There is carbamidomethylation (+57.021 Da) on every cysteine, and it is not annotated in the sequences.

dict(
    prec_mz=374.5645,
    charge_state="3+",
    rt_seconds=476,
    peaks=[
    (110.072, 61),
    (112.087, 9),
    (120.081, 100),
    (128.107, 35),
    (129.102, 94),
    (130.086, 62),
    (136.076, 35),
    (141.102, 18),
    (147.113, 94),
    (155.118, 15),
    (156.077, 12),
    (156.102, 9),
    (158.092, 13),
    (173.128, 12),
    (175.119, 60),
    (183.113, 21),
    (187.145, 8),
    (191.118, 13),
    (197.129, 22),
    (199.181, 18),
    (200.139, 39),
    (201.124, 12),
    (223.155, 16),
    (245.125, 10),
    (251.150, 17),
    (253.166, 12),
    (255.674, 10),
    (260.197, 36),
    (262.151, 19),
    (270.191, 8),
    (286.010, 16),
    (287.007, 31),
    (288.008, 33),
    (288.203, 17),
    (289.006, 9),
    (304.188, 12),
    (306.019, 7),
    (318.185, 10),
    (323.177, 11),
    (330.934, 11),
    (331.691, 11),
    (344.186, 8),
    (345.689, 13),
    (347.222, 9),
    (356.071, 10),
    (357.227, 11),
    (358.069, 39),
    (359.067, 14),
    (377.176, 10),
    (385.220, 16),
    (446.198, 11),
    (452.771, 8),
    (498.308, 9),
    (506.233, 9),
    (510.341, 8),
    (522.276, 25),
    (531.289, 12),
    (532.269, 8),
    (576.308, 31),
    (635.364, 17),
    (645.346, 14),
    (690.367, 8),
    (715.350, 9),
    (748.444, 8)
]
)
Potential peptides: {"N[+0.9840]LLRNHIIK": "possible, 50%", "NLLRN[+0.9840]HIIK": "possible, 45%"}
The site of the modification is ambiguous.
Species: Homo sapiens
Neutral mass: 1120.672 Da
Fragment ions (first sequence): {"147.113": "y1", "260.197": "y2", "187.145": "y3(2+)", "510.341": "y4", "255.674": "y4(2+)", "498.308": "b4", "129.102": "y1-H2O", "130.086": "y1-NH3", "201.124": "a2", "110.072": "imm. H", "112.087": "imm. R-NH3"}

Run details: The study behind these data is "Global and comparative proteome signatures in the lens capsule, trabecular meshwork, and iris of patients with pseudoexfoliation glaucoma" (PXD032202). Sample species: Homo sapiens. Recorded for this sample: clinical group: pseudoexfoliation glaucoma. Proteins were digested with trypsin. Run on Q Exactive, fragmented with HCD.